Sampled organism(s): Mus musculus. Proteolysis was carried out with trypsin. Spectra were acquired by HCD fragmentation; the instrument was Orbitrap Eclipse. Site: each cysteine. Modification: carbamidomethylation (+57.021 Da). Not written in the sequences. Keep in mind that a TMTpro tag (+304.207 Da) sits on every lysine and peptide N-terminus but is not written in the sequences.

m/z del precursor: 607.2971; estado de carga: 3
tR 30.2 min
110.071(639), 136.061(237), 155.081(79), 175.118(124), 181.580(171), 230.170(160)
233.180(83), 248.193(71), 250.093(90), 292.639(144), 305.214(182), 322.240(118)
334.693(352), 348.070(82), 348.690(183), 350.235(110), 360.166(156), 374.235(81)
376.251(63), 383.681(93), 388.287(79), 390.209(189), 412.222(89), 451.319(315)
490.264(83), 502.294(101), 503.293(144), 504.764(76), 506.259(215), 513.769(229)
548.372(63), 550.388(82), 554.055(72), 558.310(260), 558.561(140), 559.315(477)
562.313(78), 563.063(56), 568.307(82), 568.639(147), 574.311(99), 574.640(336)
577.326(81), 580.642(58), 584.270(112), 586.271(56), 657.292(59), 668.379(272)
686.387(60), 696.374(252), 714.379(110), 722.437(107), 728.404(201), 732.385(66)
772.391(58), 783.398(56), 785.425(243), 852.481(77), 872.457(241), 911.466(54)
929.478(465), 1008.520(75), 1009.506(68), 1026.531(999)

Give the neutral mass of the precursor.
From (m/z − 1.00728) × 3 we get 1818.869 Da.

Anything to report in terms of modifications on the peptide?
Yes, report phosphorylation on S1.

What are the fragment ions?
110.071 (imm. H), 155.081 (PG internal), 175.118 (y1), 305.214 (tag ion), 348.690 (b5-H3PO4 2+), 390.209 (y4), 502.294 (b3-H3PO4), 503.293 (y5), 504.764 (y11-H2O 2+), 513.769 (y11 2+), 559.315 (b4-H3PO4), 574.640 (prec-H3PO4 3+), 657.292 (b4), 696.374 (b5-H3PO4), 728.404 (y7), 785.425 (y8), 872.457 (y9), 911.466 (y10-H2O), 929.478 (y10), 1008.520 (y11-H2O), 1009.506 (y11-NH3), 1026.531 (y11)

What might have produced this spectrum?
S[+79.9663]AGGHPGSGPQLGTGR [0.99]

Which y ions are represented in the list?
y1, y4, y5, y7, y8, y9, y10 and y11.

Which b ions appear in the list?
b4.